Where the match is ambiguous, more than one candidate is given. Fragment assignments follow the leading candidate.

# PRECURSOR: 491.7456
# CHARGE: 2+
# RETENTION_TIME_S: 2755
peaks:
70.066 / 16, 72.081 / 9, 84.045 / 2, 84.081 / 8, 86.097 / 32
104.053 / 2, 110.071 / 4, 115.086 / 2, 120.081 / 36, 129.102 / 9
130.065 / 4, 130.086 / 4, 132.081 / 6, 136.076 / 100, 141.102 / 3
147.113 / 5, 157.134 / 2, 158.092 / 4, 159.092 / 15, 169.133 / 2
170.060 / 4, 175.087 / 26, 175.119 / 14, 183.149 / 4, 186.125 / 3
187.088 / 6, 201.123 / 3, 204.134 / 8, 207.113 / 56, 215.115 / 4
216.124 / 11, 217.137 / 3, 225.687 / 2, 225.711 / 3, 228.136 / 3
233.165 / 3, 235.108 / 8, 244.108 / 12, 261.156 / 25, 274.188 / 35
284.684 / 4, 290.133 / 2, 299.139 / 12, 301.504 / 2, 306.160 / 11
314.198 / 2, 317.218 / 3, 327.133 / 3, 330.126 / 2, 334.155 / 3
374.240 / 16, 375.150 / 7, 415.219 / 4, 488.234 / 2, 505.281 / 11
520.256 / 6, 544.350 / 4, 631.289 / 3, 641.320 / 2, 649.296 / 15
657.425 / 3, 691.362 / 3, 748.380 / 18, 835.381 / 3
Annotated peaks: 147.113 is y1 +K; 204.134 is y2 +G; 261.156 is y3 +G; 374.240 is y4 +L; 505.281 is y5 +M; 691.362 is y6 +W; 748.380 is y7 +G; 235.108 is b2 +AY; 129.102 is y1-H2O; 130.086 is y1-NH3; 186.125 is y2-H2O; 207.113 is a2; 228.136 is internal-LGG; 244.108 is internal-GW; 375.150 is internal-GWM; 488.234 is internal-GWML; 84.081 is immonium K-NH3; 86.097 is immonium L/I; 104.053 is immonium M; 136.076 is immonium Y; 159.092 is immonium W
Top hit: AYGWMLGGK
Reliability: confident
Modified residues: none
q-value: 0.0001
Source protein: SAM-dependent methyltransferase (OGH68_19175, A0ABY6IBZ1)
Location: 22-30
Species: Streptomyces peucetius
Residues whose order the peaks leave open: A1-Y2

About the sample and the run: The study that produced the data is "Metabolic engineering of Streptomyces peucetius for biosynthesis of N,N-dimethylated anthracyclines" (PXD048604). Taxonomy: Streptomyces peucetius subsp. caesius. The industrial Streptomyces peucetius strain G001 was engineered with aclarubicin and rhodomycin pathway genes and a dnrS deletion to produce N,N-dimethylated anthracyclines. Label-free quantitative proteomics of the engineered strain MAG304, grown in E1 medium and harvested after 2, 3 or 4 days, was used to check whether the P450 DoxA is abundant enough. Enzyme: trypsin. Spectra were recorded on Q Exactive HF using HCD fragmentation.